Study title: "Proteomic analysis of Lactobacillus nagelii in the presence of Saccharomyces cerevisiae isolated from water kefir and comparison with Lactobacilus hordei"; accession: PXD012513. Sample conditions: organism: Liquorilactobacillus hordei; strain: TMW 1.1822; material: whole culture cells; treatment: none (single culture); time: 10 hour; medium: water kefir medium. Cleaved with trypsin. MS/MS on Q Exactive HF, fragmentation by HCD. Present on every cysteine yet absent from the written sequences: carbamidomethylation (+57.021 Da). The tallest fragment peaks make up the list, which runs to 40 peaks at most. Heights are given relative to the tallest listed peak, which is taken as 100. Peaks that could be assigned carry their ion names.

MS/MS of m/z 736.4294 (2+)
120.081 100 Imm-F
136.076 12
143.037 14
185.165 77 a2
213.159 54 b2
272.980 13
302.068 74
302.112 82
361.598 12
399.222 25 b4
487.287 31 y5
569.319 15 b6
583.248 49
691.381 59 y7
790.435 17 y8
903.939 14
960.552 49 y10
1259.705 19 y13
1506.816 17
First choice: VLADIGLVGFPSVGK, probability 99%
PTMs: none; Theoretical neutral mass: 1470.8446 Da; Explained intensity: 61%; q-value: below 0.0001; Protein: GTPase Obg (obgE, A0A3S6QQ17)